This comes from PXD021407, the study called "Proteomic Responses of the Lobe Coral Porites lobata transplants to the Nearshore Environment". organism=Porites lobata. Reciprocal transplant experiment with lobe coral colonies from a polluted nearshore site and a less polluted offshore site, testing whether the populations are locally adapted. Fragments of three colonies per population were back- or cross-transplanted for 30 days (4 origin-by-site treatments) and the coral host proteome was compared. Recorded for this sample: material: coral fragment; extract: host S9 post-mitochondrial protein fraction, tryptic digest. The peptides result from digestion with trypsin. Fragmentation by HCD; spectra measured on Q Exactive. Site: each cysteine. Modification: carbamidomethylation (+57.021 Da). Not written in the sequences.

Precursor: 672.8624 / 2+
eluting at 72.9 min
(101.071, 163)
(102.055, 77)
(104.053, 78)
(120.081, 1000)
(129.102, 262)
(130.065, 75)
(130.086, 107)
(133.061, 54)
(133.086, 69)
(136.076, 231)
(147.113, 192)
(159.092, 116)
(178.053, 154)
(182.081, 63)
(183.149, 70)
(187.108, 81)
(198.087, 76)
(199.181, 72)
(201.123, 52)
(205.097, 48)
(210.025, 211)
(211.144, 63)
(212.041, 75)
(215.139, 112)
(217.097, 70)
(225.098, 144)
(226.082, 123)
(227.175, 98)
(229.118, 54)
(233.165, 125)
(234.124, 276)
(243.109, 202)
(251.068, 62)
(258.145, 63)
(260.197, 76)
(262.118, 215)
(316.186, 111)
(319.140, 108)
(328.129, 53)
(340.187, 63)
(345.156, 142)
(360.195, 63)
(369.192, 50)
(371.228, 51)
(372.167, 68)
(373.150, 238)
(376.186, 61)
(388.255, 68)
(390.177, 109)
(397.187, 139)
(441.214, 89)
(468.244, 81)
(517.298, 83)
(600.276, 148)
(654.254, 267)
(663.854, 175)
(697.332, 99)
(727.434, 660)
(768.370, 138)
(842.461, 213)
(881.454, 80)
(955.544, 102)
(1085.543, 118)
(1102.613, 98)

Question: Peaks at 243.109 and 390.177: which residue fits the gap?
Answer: Observed difference: 147.068. Matching residue: phenylalanine (F). Residue mass: 147.068.

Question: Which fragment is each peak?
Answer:
a1: 101.071
immonium E: 102.055
immonium F: 120.081
y1-H2O: 129.102
y1-NH3: 130.086
y1: 147.113
internal PL-CO: 183.149
internal LD-CO: 201.123
internal PL: 211.144
b2-H2O: 225.098
b2-NH3: 226.082
internal LD: 229.118
internal NF-CO: 234.124
b2: 243.109
y2: 260.197
internal NF: 262.118
internal PLE: 340.187
y3-NH3: 371.228
b3-H2O: 372.167
b3-NH3: 373.150
internal FLD: 376.186
y3: 388.255
b3: 390.177
internal PLEQ: 468.244
y4: 517.298
b5-H2O: 600.276
prec-H2O^2+: 663.854
b6-H2O: 697.332
y6: 727.434
y7: 842.461
y8: 955.544
y9: 1102.613

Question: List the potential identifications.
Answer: QNFLDPLEQLK
Assignment confidence: 99%
Could also be: nothing close

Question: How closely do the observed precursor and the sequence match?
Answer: The theoretical value, m/z 672.8615, yields a relative error of +1.3 ppm.

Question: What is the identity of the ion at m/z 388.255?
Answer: The peak at m/z 388.255 is the ion y3, which here means the last 3 residues (QLK), charge 1+.